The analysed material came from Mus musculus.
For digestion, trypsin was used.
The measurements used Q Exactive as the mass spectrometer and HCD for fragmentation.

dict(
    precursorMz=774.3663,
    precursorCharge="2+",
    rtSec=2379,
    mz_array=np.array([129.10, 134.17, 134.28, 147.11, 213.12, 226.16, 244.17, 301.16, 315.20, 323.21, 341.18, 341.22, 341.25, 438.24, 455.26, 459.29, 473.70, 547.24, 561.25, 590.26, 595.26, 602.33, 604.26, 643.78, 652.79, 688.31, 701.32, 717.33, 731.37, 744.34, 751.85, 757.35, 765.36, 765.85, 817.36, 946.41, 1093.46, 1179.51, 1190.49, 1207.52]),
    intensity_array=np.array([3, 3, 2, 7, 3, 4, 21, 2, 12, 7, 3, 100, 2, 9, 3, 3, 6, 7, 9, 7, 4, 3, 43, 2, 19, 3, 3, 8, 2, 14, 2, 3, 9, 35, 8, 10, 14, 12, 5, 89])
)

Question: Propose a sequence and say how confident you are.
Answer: SGRSYHEEFNPPK
Certainty: high

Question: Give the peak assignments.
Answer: y3 at 341.22; b10 at 1207.52; b10++ at 604.26; prec-NH3++ at 765.85; y2 at 244.17; b11++ at 652.79; b9 at 1093.46; a10 at 1179.51; b8 at 946.41; y4-NH3 at 438.24; prec-H2O++ at 765.36; b7 at 817.36; b9++ at 547.24; y1 at 147.11; y3-H2O at 323.21; b8++ at 473.70; b10-NH3 at 1190.49; b10-H2O++ at 595.26; y2-H2O at 226.16; y5 at 602.33; y1-H2O at 129.10; b6 at 688.31; y4 at 455.26; b12++ at 701.32; b3 at 301.16; b11-H2O++ at 643.78; y6 at 731.37

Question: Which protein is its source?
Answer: Adenylate kinase 2, mitochondrial (Ak2, Q9WTP6), residues 148 to 160.

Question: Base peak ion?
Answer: mz=341.22; ion=y3; description=the last 3 residues (PPK), charge 1+